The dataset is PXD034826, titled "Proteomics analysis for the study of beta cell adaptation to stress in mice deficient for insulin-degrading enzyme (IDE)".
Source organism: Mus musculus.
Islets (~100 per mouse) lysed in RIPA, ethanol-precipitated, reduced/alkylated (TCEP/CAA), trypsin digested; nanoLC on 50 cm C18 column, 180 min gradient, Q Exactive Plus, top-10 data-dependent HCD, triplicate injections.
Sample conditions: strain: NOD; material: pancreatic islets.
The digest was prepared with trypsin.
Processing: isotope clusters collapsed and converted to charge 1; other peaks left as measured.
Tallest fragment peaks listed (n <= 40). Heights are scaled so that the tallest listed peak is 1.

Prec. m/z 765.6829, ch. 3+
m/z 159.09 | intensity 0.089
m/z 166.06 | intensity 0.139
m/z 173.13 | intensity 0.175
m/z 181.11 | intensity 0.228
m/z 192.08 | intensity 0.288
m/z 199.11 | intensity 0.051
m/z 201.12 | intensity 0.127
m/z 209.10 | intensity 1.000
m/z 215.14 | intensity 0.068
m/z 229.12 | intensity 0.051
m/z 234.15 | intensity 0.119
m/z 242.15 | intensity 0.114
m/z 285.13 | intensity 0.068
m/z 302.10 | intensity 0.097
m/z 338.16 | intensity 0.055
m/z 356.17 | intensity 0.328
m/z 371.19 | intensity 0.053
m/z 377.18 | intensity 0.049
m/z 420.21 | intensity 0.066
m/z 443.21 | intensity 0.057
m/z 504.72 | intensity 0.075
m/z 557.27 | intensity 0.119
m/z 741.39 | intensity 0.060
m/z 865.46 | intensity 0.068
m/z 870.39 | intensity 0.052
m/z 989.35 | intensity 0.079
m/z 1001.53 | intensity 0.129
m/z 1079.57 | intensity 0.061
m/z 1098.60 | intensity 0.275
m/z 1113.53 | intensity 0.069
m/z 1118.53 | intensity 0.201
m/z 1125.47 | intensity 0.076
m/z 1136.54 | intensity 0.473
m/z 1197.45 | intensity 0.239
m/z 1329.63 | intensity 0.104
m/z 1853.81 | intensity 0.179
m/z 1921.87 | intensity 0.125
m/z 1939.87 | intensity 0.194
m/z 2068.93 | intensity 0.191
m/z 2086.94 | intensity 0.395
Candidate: AHFSISNSAEDPFIAIHADSK, carrying a calcium ion in place of two protons (+37.947 Da) at an undetermined site
Confidence in the match: fairly confident
Also possible: none
Identified fragments: 234.15 y2, 420.21 y4, 557.27 y5, 741.39 y7, 371.19 y7++, 1001.53 y9, 1098.60 y10, 870.39 y16++, 1939.87 y18, 2086.94 y19, 209.10 b2, 356.17 b3, 443.21 b4, 1197.45 b11, 1921.87 y18-H2O, 2068.93 y19-H2O, 338.16 b3-H2O, 181.11 a2, 173.13 internal-SI-CO, 201.12 internal-SI, 285.13 internal-HF